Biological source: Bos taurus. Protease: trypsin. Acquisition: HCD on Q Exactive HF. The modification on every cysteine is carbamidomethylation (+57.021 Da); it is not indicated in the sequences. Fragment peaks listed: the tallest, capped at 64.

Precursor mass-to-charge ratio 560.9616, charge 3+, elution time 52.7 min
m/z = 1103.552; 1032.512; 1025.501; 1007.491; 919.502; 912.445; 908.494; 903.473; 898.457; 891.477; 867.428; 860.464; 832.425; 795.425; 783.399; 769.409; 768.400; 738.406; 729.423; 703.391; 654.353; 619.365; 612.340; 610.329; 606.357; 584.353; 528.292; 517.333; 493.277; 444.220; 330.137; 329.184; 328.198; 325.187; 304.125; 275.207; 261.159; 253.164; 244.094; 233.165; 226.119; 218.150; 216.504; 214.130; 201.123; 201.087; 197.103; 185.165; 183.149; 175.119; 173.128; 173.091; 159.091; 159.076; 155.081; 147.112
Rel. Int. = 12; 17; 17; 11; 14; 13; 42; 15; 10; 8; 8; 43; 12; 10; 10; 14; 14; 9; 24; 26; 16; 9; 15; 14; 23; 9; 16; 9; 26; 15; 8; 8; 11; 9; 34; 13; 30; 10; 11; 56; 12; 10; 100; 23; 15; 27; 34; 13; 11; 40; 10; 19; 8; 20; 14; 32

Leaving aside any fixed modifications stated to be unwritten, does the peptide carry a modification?
Negative.

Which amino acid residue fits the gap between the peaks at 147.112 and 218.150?
A residue mass of 71.037, that of alanine (A), matches the observed gap of 71.038.

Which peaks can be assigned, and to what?
| m/z | ion |
|---|---|
| 147.11 | y1 +K |
| 218.15 | y2 +A |
| 493.28 | y4 +FQ |
| 606.36 | y5 +L |
| 769.41 | y6 +Y |
| 898.46 | y7 +E |
| 612.34 | b5 |
| 783.40 | b7 +GN |
| 912.45 | b8 +E |
| 201.12 | y2-NH3 |
| 329.18 | y3-NH3 |
| 253.16 | b2-NH3 |

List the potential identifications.
LRLNDGNEYLFQAK
Match confidence: 99%

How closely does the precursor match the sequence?
The error is -0.1 ppm, given a calculated m/z of 560.9616.